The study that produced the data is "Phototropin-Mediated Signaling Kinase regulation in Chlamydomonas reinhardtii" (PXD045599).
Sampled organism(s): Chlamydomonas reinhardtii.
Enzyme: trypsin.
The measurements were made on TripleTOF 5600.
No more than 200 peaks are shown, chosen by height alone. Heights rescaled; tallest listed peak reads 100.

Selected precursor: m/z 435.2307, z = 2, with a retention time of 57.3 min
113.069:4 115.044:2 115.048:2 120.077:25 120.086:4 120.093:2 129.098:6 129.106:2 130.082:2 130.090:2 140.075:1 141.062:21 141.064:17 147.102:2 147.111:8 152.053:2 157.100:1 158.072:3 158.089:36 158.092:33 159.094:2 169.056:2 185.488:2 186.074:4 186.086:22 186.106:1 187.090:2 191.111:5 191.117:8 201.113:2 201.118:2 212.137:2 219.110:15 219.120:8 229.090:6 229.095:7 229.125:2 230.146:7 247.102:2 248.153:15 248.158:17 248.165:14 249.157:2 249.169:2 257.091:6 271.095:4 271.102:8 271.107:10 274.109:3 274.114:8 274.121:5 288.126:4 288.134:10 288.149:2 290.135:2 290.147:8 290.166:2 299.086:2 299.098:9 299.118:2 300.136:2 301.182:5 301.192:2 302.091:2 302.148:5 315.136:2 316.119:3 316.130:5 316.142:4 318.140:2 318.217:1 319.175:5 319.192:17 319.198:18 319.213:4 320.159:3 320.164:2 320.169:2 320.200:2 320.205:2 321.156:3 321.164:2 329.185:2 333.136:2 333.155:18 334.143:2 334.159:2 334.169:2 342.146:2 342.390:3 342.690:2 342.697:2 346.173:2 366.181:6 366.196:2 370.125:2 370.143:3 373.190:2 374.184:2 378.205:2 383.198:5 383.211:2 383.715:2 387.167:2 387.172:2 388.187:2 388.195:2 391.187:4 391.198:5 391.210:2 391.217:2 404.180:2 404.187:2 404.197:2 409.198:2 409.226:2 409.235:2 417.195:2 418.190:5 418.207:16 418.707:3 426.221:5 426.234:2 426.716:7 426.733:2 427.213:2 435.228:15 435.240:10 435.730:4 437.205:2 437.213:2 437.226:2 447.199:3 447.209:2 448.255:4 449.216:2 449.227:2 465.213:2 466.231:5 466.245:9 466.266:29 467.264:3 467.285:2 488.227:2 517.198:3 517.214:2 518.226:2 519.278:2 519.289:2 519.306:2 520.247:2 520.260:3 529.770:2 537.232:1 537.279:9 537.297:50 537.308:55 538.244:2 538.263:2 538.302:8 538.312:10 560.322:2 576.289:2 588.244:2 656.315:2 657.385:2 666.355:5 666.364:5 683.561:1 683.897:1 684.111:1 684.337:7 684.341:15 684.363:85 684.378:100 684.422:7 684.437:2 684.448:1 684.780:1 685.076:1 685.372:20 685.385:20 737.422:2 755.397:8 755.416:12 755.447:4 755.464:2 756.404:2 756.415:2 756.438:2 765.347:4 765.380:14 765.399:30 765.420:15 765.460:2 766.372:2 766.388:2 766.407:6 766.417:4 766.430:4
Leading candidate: NAFAFATK
Confidence in the match: 99%
Modified residues: none; Formula: C41H60N10O11; Share of listed intensity explained: 32%; Bonds covered: 7 of 7; Peptide ends: one end was not made by the enzyme
Labelled peaks: [(147.111, "y1"), (248.158, "y2"), (319.198, "y3"), (466.266, "y4"), (537.308, "y5"), (684.378, "y6"), (342.690, "y6(2+)"), (755.416, "y7"), (378.205, "y7(2+)"), (186.086, "b2"), (333.155, "b3"), (404.197, "b4"), (230.146, "y2-H2O"), (301.182, "y3-H2O"), (448.255, "y4-H2O"), (519.289, "y5-H2O"), (666.364, "y6-H2O"), (316.130, "b3-NH3"), (387.172, "b4-NH3"), (158.092, "a2"), (426.221, "precursor-H2O(2+)"), (426.716, "precursor-NH3(2+)"), (435.228, "precursor(2+)"), (290.147, "AFA internal"), (302.148, "FAT-H2O internal"), (320.159, "FAT internal"), (366.181, "FAF internal"), (391.198, "AFAT internal"), (159.094, "a2 M+1"), (187.090, "b2 M+1"), (334.159, "b3 M+1"), (435.730, "precursor(2+) M+1")]